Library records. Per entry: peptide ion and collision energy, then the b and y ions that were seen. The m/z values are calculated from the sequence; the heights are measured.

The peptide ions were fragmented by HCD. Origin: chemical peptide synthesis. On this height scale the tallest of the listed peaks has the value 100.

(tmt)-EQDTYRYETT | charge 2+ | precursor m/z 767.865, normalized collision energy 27
221.1132 3 y2
359.2128 17 b1
487.2714 7 b2
511.7589 26 b6++
602.2983 98 b3
657.8118 53 b8++
703.3460 13 b4
708.3356 35 b9++
832.3835 9 y6
866.4093 11 b5
933.4312 100 y7
1048.4581 10 y8
1176.5167 20 y9

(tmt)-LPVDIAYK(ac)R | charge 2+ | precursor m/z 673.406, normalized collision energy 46
175.1190 95 y1
343.2543 100 b1
345.2245 16 y2
440.3070 6 b2
508.2878 12 y3
539.3754 9 b3
579.3250 18 y4
654.4024 82 b4
692.4090 82 y5
767.4865 13 b5
807.4359 12 y6
838.5236 11 b6
906.5043 4 y7
1003.5571 27 y8

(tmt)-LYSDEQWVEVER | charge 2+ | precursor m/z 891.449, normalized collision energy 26
175.1190 67 y1
304.1616 7 y2
343.2543 87 b1
403.2299 45 y3
506.3176 41 b2
532.2725 7 y4
593.3496 11 b3
631.3409 14 y5
708.3766 100 b4
817.4203 16 y6
945.4789 27 y7
965.4777 47 b6
1074.5215 93 y8
1151.5570 33 b7
1189.5483 17 y9
1250.6255 31 b8
1276.5804 38 y10
1379.6681 44 b9
1439.6438 71 y11
1478.7365 19 b10
1607.7791 35 b11

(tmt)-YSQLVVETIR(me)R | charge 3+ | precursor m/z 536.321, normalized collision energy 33
173.1215 2 y2++
175.1190 76 y1
229.6635 3 y3++
280.1874 47 y4++
344.7086 12 y5++
393.2336 8 b1
394.2429 21 y6++
443.7771 13 y7++
458.3198 7 y3
480.2656 8 b2
500.3191 4 y8++
559.3674 17 y4
564.3484 4 y9++
607.8644 19 y10++
608.3242 86 b3
688.4100 22 y5
716.9217 55 b10++
721.4082 100 b4
787.4785 22 y6
820.4766 44 b5
886.5469 4 y7
919.5450 10 b6
1048.5876 11 b7
1149.6353 2 b8

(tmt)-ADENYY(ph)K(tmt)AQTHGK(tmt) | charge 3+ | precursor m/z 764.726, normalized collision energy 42
285.6817 13 y3++
301.2073 32 b1
336.2055 2 y4++
376.2757 30 y1
416.2343 100 b2
433.2972 99 y2
545.2769 23 b3
570.3561 48 y3
614.3823 5 y7++
659.3198 25 b4
671.4038 28 y4
711.8390 6 b7++
735.8972 2 y8++
747.3575 5 b8++
799.4623 11 y5
811.3868 5 b9++
817.4288 2 y9++
822.3831 15 b5
870.4995 16 y6
938.9716 2 y11++
1065.4127 6 b6
1422.6707 1 b7

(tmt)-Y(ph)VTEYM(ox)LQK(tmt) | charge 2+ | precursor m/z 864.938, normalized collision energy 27
376.2757 100 y1
473.1999 56 b1
504.3343 44 y2
572.2683 39 b2
617.4184 29 y3
673.3160 20 b3
764.4538 21 y4
802.3586 54 b4
927.5171 24 y5
965.4219 27 b5
1056.5597 12 y6
1112.4573 13 b6
1157.6074 13 y7
1225.5414 11 b7
1256.6758 10 y8
1353.6000 11 b8

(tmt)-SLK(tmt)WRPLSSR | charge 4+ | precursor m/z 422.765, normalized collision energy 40
175.1190 78 y1
262.1510 9 y2
280.1635 9 y5++
317.2022 26 b1
349.1830 37 y3
358.2141 3 y6++
377.2464 6 b5+++
394.2757 77 b3++
409.5973 2 b6+++
420.2576 3 y8+++
430.2863 16 b2
451.2538 7 y7++
457.9523 4 y9+++
462.2671 26 y4
476.3027 3 b8+++
487.3154 20 b4++
505.3134 13 b9+++
559.3198 100 y5
613.8923 2 b6++
686.4247 4 y9++
715.4210 1 y6